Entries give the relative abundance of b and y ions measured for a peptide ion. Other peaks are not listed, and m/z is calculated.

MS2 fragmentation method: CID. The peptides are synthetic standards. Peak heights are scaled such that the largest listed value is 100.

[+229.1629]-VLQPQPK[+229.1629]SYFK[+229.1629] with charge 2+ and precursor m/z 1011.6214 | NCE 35
	329.239, 15 "b1"
	376.276, 32 "y1"
	442.323, 16 "b2"
	523.344, 10 "y2"
	570.381, 38 "b3"
	614.379, 14 "y6++"
	625.405, 4 "b7++"
	668.921, 9 "b8++"
	678.408, 3 "y7++"
	686.407, 11 "y3"
	726.934, 45 "y8++"
	750.453, 2 "b9++"
	773.440, 13 "y4"
	790.964, 3 "y9++"
	795.493, 21 "b5"
	823.987, 9 "b10++"
	847.506, 23 "y10++"
	892.545, 3 "b6"
	1130.697, 2 "y5"
	1227.750, 40 "y6"
	1249.803, 6 "b7"
	1336.835, 5 "b8"
	1355.809, 1 "y7"
	1452.861, 100 "y8"
	1580.920, 2 "y9"
	1646.967, 6 "b10"
	1694.004, 13 "y10"

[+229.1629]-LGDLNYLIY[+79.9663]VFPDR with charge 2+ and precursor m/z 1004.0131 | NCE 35
	290.146, 1 "y2"
	343.254, 11 "b1"
	387.199, 21 "y3"
	400.276, 7 "b2"
	515.303, 100 "b3"
	534.267, 24 "y4"
	628.387, 11 "b4"
	633.336, 11 "y5"
	690.323, 3 "y10++"
	742.430, 28 "b5"
	746.865, 2 "y11++"
	804.379, 5 "y12++"
	832.890, 4 "y13++"
	876.365, 35 "y6"
	905.493, 38 "b6"
	989.449, 33 "y7"
	1018.577, 36 "b7"
	1102.533, 31 "y8"
	1131.661, 36 "b8"
	1265.597, 22 "y9"
	1374.691, 19 "b9"
	1379.640, 19 "y10"
	1473.759, 26 "b10"
	1492.724, 79 "y11"
	1607.750, 3 "y12"
	1620.828, 25 "b11"
	1664.772, 12 "y13"
	1717.880, 2 "b12"
	1832.907, 17 "b13"

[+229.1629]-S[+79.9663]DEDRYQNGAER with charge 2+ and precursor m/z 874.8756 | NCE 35
	304.162, 5 "y2"
	375.199, 10 "y3"
	397.169, 6 "b1"
	432.220, 100 "y4"
	497.247, 11 "y8++"
	512.195, 25 "b2"
	538.218, 5 "b6++"
	546.263, 11 "y5"
	602.248, 15 "b7++"
	619.281, 13 "y10++"
	641.238, 18 "b3"
	659.269, 24 "b8++"
	674.322, 62 "y6"
	676.795, 14 "y11++"
	687.780, 65 "b9++"
	723.298, 30 "b10++"
	756.265, 84 "b4"
	787.820, 29 "b11++"
	837.385, 10 "y7"
	912.366, 5 "b5"
	993.486, 47 "y8"
	1075.429, 1 "b6"
	1108.513, 8 "y9"
	1203.488, 5 "b7"
	1237.556, 18 "y10"
	1317.531, 4 "b8"
	1352.583, 7 "y11"
	1374.552, 3 "b9"
	1574.632, 8 "b11"

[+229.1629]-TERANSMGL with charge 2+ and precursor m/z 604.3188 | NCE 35
	189.123, 9 "y2"
	320.164, 7 "y3"
	331.218, 13 "b1"
	344.203, 7 "b4++"
	374.692, 2 "y7++"
	401.224, 28 "b5++"
	407.196, 4 "y4"
	439.213, 2 "y8++"
	444.740, 41 "b6++"
	460.260, 42 "b2"
	510.261, 87 "b7++"
	521.239, 13 "y5"
	538.771, 100 "b8++"
	592.276, 2 "y6"
	616.362, 8 "b3"
	687.399, 9 "b4"
	748.377, 49 "y7"
	801.442, 10 "b5"
	877.420, 17 "y8"
	888.474, 13 "b6"
	1019.514, 10 "b7"
	1076.536, 7 "b8"

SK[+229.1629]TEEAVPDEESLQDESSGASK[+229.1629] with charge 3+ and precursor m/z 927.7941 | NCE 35
	376.276, 22 "y1"
	445.297, 3 "b2"
	463.308, 32 "y2"
	487.771, 4 "b7++"
	505.254, 3 "y8++"
	534.345, 12 "y3"
	569.283, 3 "y9++"
	591.366, 33 "y4"
	593.811, 1 "b9++"
	625.825, 9 "y10++"
	669.341, 4 "y11++"
	675.387, 4 "b4"
	678.398, 25 "y5"
	722.854, 3 "b11++"
	765.430, 26 "y6"
	766.370, 12 "b12++"
	798.384, 4 "y13++"
	804.430, 6 "b5"
	822.912, 12 "b13++"
	855.897, 17 "y14++"
	875.467, 13 "b6"
	886.941, 33 "b14++"
	904.423, 100 "y15++"
	944.455, 16 "b15++"
	953.958, 3 "y16++"
	974.536, 80 "b7"
	989.476, 4 "y17++"
	1009.500, 49 "y8"
	1052.492, 26 "b17++"
	1096.008, 33 "b18++"
	1118.519, 3 "y19++"
	1124.519, 26 "b19++"
	1137.558, 14 "y9"
	1160.037, 67 "b20++"
	1203.553, 52 "b21++"
	1250.643, 4 "y10"
	1315.658, 3 "b10"
	1337.675, 6 "y11"
	1444.700, 6 "b11"
	1466.717, 4 "y12"
	1595.760, 1 "y13"
	1644.817, 3 "b13"
	1807.839, 20 "y15"

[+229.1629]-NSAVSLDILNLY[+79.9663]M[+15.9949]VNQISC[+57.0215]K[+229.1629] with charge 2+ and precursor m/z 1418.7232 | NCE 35
	431.245, 2 "b2"
	502.282, 7 "b3"
	536.306, 2 "y2"
	601.351, 10 "b4"
	623.338, 8 "y3"
	688.383, 6 "b5"
	736.422, 5 "y4"
	801.467, 6 "b6"
	847.896, 2 "y11++"
	864.481, 4 "y5"
	916.494, 39 "b7"
	960.980, 3 "y13++"
	978.524, 11 "y6"
	1029.578, 22 "b8"
	1075.035, 2 "y15++"
	1077.592, 5 "y7"
	1118.551, 2 "y16++"
	1142.662, 25 "b9"
	1203.604, 2 "y18++"
	1224.628, 9 "y8"
	1247.120, 1 "y19++"
	1256.705, 13 "b10"
	1369.789, 100 "b11"
	1467.657, 9 "y9"
	1580.742, 8 "y10"
	1612.818, 5 "b12"
	1694.784, 15 "y11"
	1759.854, 2 "b13"
	1807.869, 8 "y12"
	1858.922, 5 "b14"
	1920.953, 14 "y13"
	1972.965, 4 "b15"

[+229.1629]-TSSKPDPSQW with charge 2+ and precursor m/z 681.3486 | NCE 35
	333.156, 6 "y2"
	420.188, 2 "y3"
	429.211, 1 "y7++"
	472.727, 3 "y8++"
	505.282, 1 "b3"
	515.274, 10 "b8++"
	516.243, 2 "y9++"
	517.241, 43 "y4"
	579.304, 100 "b9++"
	632.267, 3 "y5"
	633.377, 80 "b4"
	729.320, 60 "y6"
	730.430, 33 "b5"
	845.457, 55 "b6"
	942.509, 2 "b7"
	1029.541, 14 "b8"
	1031.479, 2 "y9"
	1157.600, 2 "b9"

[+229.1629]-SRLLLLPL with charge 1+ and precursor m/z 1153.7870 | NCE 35
	455.323, 2 "y4"
	473.303, 25 "b2"
	568.407, 5 "y5"
	586.387, 15 "b3"
	681.491, 8 "y6"
	699.471, 40 "b4"
	812.556, 100 "b5"
	837.592, 10 "y7"
	1022.692, 92 "b7"